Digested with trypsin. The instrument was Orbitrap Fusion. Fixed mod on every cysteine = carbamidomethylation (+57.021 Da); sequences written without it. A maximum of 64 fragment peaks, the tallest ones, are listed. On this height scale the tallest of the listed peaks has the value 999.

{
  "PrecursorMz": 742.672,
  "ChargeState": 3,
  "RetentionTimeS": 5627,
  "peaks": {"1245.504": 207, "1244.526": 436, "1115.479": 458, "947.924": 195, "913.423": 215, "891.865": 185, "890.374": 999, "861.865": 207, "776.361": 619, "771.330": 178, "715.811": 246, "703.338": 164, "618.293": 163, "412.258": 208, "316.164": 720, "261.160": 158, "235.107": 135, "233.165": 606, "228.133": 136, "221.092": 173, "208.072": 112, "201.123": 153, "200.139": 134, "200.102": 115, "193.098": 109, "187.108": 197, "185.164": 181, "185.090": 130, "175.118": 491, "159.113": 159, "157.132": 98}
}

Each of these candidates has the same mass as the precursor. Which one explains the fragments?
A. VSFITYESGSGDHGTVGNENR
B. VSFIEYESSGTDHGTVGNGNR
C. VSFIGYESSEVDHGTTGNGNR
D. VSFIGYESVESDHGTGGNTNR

Which one? D, VSFIGYESVESDHGTGGNTNR.

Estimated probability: 0.99
Peak identities:
y17^2 890.37
b3-H2O 316.16
y8 776.36
internal FI-CO 233.17
y1 175.12
y11 1115.48
y12 1244.53
y14^2 715.81
y9 913.42
y16^2 861.87
b2 187.11
y15-H2O^2 771.33
internal GY 221.09
y6 618.29
a2 159.11
internal FI 261.16
internal SF 235.11
internal GY-CO 193.10